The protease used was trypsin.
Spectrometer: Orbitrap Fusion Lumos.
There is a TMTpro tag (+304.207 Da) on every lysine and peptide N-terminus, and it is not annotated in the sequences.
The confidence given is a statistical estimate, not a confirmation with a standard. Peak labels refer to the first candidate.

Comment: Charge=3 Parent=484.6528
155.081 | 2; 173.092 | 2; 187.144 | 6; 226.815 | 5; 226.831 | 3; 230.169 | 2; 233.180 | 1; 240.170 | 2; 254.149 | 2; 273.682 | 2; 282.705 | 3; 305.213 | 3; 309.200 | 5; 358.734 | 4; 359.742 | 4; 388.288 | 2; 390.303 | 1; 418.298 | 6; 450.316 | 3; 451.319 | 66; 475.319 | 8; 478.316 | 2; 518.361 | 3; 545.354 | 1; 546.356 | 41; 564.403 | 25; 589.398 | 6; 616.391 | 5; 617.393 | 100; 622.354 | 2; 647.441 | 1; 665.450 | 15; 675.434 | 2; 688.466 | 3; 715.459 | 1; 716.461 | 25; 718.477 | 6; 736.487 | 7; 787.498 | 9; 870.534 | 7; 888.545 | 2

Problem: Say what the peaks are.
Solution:
155.081  internal-AT-18
173.092  internal-AT
282.705  y2^2+
305.213  whole tag
359.742  y4-18^2+
390.303  a1
418.298  b1
451.319  y1
475.319  b2
518.361  a3
546.356  b3
564.403  y2
589.398  a4
617.393  b4
647.441  y3-18
665.450  y3
688.466  a5
716.461  b5
718.477  y4-18
736.487  y4
787.498  b6
870.534  b7-18
888.545  b7

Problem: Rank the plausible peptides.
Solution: LGAAVATLK
Match confidence: confident
Other candidates: none in contention

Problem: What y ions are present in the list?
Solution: y1, y2, y3 and y4.

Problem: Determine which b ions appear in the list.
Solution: b1, b2, b3, b4, b5, b6 and b7.

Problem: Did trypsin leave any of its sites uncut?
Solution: No.

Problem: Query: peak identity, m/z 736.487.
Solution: mz=736.487; ion=y4; description=the last 4 residues (ATLK), charge 1+